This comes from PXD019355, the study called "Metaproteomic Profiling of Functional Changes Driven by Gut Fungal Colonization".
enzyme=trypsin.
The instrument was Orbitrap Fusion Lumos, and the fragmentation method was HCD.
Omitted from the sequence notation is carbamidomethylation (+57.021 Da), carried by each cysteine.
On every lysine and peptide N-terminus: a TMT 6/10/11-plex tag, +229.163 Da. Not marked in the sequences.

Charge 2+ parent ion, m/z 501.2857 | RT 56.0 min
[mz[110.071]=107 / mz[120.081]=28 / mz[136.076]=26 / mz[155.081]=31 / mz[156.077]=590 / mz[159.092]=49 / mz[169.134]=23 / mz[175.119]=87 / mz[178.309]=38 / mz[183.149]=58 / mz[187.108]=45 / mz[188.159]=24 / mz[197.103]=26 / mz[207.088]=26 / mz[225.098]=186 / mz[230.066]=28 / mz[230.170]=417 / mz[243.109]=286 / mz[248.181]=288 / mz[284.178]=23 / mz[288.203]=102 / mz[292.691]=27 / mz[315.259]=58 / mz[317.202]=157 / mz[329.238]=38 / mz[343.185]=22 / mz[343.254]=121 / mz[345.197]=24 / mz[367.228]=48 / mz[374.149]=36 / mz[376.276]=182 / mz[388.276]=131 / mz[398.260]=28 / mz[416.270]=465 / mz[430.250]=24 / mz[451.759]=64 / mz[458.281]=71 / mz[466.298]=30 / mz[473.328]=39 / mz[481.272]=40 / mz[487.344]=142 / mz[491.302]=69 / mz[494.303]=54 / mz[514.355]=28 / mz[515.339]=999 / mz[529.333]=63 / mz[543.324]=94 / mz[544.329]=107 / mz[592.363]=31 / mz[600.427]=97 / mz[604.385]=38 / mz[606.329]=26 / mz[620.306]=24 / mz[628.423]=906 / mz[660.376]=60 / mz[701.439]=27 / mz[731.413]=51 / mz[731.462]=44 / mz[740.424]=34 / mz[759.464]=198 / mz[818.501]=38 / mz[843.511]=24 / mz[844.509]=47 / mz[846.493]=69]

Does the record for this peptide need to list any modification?
Negative.

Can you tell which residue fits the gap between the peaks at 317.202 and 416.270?
Gap: 99.068 | Match: valine (V) | Residue mass: 99.068

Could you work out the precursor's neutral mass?
1000.557 Da, which is the difference m/z − 1.00728 multiplied by 2.

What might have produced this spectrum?
SVVLMSH [near certain]

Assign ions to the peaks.
110.071 (immonium H) | 156.077 (y1) | 225.098 (y2-H2O) | 230.170 (tag ion) | 243.109 (y2) | 317.202 (b1) | 343.185 (y6++) | 374.149 (y3) | 388.276 (a2) | 398.260 (b2-H2O) | 416.270 (b2) | 487.344 (a3) | 515.339 (b3) | 600.427 (a4) | 628.423 (b4) | 759.464 (b5) | 818.501 (a6) | 846.493 (b6)

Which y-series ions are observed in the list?
y1, y2, y3 and y6.

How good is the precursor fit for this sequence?
From the calculated m/z, 501.2862, an error of -1.0 ppm follows.

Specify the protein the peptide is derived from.
Phosphoglycerate kinase 1 (Pgk1, P09411), residues 57 to 63 (shared; other genes: 1).

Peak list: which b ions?
b1, b2, b3, b4, b5 and b6.